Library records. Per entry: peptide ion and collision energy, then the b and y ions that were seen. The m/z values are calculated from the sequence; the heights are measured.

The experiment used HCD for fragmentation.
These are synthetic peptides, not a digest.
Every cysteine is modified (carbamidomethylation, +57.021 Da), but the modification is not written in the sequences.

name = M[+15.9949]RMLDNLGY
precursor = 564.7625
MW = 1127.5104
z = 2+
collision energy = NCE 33
Mass         Rel. Int.    ion
182.081      623          y1
239.103      469          y2
304.144      22           b2
332.151      33           b5^2
352.187      29           y3
389.173      101          b6^2
435.184      39           b3
445.715      60           b7^2
474.225      16           b8^2
548.268      99           b4
663.295      330          b5
777.338      1000         b6
890.422      223          b7
947.444      192          b8

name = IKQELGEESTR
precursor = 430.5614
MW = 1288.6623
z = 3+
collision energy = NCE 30
Mass         Rel. Int.    ion
175.119      261          y1
182.103      16           y3^2
242.186      74           b2
246.624      5            y4^2
250.147      33           b4^2
276.167      163          y2
306.689      20           b5^2
311.146      5            y5^2
335.200      9            b6^2
363.199      811          y3
370.245      69           b3
396.198      73           y7^2
399.721      9            b7^2
492.241      1000         y4
499.287      224          b4
588.796      345          y10^2
612.372      42           b5
621.284      319          y5
669.393      69           b6
678.305      874          y6
791.389      99           y7
798.436      41           b7
920.432      89           y8
1048.491     52           y9

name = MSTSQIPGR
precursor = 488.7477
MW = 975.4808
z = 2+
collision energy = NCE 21
Mass         Rel. Int.    ion
175.119      21           y1
219.080      350          b2
232.140      36           y2
285.672      30           y5^2
320.127      46           b3
329.188      1000         y6^2
329.193      1000         y3
379.711      237          y7^2
407.159      57           b4
423.227      80           y8^2
442.277      397          y4
535.218      151          b5
570.336      272          y5
648.302      234          b6
657.368      440          y6
745.355      27           b7
758.416      618          y7
845.448      438          y8